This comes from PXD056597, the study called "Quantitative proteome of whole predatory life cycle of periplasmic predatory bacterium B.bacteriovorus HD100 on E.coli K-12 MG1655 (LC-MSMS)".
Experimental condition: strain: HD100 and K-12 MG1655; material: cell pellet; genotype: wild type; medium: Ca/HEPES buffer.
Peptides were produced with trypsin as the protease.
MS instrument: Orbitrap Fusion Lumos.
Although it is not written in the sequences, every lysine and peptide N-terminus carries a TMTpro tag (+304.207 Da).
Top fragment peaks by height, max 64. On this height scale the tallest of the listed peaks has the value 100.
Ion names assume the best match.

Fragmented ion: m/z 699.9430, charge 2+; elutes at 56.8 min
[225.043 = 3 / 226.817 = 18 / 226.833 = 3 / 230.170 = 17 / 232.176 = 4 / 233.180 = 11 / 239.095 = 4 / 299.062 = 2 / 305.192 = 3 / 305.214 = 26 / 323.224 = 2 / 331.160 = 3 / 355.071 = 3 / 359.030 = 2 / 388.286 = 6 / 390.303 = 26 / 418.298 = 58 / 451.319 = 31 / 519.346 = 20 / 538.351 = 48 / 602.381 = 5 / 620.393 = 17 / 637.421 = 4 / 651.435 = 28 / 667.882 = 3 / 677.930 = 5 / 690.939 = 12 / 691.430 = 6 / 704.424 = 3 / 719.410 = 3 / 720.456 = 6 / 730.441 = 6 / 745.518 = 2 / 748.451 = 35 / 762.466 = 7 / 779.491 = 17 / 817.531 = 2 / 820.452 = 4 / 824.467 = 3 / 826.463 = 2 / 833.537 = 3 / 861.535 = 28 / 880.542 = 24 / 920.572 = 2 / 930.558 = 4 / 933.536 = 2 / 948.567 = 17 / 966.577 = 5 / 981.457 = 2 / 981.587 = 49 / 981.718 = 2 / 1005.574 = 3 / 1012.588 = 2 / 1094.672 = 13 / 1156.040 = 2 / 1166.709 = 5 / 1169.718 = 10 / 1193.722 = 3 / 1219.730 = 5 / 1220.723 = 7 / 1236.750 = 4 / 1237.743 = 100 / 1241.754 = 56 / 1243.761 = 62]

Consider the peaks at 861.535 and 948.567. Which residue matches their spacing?
Gap: 87.032 | Match: serine (S) | Residue mass: 87.032

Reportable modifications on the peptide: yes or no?
No reportable modification.

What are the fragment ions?
451.319 y1+ | 538.351 y2+ | 651.435 y3+ | 779.491 y4+ | 880.542 y5+ | 981.587 y6+ | 418.298 b1+ | 519.346 b2+ | 620.393 b3+ | 748.451 b4+ | 861.535 b5+ | 948.567 b6+ | 762.466 y4-NH3+ | 602.381 b3-H2O+ | 730.441 b4-H2O+ | 930.558 b6-H2O+ | 390.303 a1+ | 720.456 a4+ | 833.537 a5+ | 920.572 a6+ | 690.939 precursor-H2O++ | 691.430 precursor-NH3++ | 331.160 TTQ internal | 305.214 tag ion

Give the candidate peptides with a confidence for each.
ITTQLSK
P(correct): 0.99

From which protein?
PtrB protein (ptrB, Q6MII2), residues 29 to 35.

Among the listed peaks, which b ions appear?
b1, b2, b3, b4, b5 and b6.